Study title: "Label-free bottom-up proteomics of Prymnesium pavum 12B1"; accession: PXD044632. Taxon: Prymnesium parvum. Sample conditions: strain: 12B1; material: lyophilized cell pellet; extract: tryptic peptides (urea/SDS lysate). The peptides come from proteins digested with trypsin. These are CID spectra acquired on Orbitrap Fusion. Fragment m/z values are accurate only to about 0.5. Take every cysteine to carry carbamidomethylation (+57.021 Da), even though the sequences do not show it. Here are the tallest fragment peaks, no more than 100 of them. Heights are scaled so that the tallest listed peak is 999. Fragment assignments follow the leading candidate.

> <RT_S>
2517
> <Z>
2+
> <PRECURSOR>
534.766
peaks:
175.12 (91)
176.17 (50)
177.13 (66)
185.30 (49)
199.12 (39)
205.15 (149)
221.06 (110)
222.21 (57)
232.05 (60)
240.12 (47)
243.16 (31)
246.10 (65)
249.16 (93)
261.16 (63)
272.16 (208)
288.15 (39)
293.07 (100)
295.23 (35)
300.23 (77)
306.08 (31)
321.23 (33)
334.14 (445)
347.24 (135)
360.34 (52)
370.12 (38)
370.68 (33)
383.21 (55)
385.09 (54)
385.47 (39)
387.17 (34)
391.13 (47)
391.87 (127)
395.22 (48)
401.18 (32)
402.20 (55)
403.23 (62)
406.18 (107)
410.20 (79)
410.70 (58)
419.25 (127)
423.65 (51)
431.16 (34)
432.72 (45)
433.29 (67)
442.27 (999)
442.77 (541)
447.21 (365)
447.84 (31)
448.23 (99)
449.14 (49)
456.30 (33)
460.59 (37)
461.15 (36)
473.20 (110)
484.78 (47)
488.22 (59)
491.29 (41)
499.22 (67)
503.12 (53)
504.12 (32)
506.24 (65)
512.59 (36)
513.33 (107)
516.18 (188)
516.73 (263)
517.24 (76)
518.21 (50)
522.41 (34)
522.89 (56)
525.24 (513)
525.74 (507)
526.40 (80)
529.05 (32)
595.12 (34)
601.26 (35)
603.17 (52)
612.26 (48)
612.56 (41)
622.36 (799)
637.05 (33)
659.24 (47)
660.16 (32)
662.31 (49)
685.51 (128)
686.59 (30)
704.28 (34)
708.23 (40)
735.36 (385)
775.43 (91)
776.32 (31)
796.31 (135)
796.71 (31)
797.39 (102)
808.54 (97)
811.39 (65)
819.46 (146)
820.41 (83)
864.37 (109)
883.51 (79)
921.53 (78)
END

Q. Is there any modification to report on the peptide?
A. None to report.

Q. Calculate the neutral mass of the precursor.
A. First m/z − 1.00728, then × 2: 1067.517 Da.

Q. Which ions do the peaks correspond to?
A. 175.12 y1, 246.10 y2, 347.24 y3, 448.23 y4, 622.36 y6, 735.36 y7, 864.37 y8, 921.53 y9, 205.15 b2, 334.14 b3, 447.21 b4, 516.18 b5-H2O, 704.28 b7-H2O, 177.13 a2, 306.08 a3, 419.25 a4, 525.74 prec-H2O++

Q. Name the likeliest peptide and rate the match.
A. FGELSSTTAR
Confidence: confident, 99%

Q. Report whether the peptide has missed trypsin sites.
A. Count: 0.

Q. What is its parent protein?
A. PKZILLA-1 giant polyketide synthase (PKZILLA-1, A0AB34IYJ6), residues 5033 to 5042.

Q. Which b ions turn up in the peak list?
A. b2, b3 and b4.